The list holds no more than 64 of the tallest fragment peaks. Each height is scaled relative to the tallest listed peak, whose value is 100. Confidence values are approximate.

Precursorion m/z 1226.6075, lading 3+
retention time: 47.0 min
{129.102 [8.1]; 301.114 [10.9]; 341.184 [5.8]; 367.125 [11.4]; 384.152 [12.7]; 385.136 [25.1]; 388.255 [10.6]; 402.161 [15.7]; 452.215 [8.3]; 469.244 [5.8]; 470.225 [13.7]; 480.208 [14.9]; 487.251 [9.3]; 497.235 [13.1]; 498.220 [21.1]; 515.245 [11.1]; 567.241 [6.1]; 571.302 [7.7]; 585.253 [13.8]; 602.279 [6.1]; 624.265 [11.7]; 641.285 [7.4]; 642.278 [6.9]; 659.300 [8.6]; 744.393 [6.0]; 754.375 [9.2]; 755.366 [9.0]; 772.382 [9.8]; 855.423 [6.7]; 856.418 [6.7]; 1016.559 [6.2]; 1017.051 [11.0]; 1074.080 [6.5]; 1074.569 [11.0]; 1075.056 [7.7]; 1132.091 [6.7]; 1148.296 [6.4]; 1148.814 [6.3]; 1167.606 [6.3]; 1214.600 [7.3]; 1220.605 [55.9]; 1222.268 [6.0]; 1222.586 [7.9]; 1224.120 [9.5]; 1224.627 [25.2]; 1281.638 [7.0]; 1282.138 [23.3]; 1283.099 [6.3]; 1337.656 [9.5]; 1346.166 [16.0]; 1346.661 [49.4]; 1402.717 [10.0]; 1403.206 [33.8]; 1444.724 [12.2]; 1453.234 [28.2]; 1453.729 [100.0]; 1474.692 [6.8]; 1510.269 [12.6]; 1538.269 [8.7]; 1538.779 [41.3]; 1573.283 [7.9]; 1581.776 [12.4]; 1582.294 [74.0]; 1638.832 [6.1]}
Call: QGDTISGITIEDNADDLFTEQADRIAAWN[+0.9840]KALGK (0.45) or QGDTISGITIEDNADDLFTEQ[+0.9840]ADRIAAWNKALGK (0.25) or something unlisted (0.30)
Fragment matches (top candidate):
388.255	y4
1017.051	y18(2+)
1074.569	y19(2+) +D
1132.091	y20(2+) +D
1167.606	y21(2+) +A
1224.627	y22(2+) +N
1282.138	y23(2+) +D
1346.661	y24(2+) +E
1403.206	y25(2+) +I
1453.729	y26(2+) +T
1510.269	y27(2+) +I
1538.779	y28(2+) +G
1582.294	y29(2+) +S
1638.832	y30(2+) +I
301.114	b3 +QGD
402.161	b4 +T
515.245	b5 +I
602.279	b6 +S
659.300	b7 +G
772.382	b8 +I
129.102	y1-H2O
1337.656	y24-H2O(2+)
1444.724	y26-H2O(2+)
1573.283	y29-H2O(2+)
384.152	b4-H2O
385.136	b4-NH3
497.235	b5-H2O
498.220	b5-NH3
585.253	b6-NH3
641.285	b7-H2O
642.278	b7-NH3
754.375	b8-H2O
755.366	b8-NH3
855.423	b9-H2O
856.418	b9-NH3
744.393	a8
1220.605	parent-H2O(3+)

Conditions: Organism(s): Akkermansia muciniphila ATCC BAA-835. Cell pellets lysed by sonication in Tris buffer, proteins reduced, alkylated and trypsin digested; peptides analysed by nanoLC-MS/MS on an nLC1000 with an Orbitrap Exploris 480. The sample: strain: MucT (ATCC BAA-835); material: cells; medium: basal medium; treatment: vehicle control; time: 21 h. The proteins were cleaved with trypsin. Which instrument and fragmentation? Orbitrap Exploris 480 and HCD.